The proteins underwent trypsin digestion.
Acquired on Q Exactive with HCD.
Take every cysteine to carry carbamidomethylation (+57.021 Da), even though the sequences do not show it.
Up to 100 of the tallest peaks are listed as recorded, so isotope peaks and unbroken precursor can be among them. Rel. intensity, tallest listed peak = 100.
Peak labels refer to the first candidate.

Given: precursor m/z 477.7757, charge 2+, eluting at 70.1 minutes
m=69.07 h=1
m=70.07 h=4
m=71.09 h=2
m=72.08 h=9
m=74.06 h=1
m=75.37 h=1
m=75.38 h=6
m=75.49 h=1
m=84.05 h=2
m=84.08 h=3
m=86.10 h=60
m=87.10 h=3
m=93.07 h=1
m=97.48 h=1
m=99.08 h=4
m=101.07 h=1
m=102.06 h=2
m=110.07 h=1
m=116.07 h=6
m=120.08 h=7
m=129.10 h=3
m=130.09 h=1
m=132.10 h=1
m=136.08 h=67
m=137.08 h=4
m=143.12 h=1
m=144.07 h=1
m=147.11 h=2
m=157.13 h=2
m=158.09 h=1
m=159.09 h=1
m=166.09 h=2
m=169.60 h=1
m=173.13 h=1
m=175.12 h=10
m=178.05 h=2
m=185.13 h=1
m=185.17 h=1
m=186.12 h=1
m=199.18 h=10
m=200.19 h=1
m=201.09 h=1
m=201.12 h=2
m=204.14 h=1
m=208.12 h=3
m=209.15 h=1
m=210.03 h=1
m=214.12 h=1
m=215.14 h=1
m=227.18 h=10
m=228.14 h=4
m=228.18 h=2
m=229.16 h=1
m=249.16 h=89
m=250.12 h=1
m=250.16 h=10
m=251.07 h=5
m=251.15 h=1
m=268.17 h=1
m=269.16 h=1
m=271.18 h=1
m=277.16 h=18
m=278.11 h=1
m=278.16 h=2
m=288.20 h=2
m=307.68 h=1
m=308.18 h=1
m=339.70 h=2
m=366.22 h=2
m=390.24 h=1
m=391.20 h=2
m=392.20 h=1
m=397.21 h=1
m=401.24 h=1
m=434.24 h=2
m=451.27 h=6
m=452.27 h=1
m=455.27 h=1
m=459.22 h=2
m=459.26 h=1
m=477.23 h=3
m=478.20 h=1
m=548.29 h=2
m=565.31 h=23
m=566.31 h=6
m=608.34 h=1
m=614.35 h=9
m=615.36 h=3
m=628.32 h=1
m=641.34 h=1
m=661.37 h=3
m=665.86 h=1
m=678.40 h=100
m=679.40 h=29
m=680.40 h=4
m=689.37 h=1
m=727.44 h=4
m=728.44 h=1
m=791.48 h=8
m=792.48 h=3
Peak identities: y1 +R 175.12; y2 +L 288.20; y3 +Y 451.27; y4 +N 565.31; y5 +L 678.40; y5++ 339.70; y6 +I 791.48; b2 +YI 277.16; b3 +L 390.24; y1-NH3 158.09; y2-NH3 271.18; y3-NH3 434.24; y4-NH3 548.29; y5-NH3 661.37; a2 249.16; IL-CO internal 199.18; IL internal 227.18; LN internal 228.14; NY-CO internal 250.12; NY internal 278.11; LNY internal 391.20; immonium L/I 86.10; immonium Y 136.08; immonium L/I isotope 87.10; immonium Y isotope 137.08; IL-CO internal isotope 200.19; IL internal isotope 228.18; a2 isotope 250.16; b2 isotope 278.16; LNY internal isotope 392.20; y3 isotope 452.27; y4 isotope 566.31; y5 isotope 679.40; y5 2nd isotope 680.40; y6 isotope 792.48
Candidates:
#1 YILNYLR 0.99
Modifications: none; Formula: C46H71N11O11; Precursor mass error: +3.6 ppm; Matched intensity: 79%; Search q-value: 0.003; Measured neutral mass: 953.537 Da; Order not fixed by the main ion series: none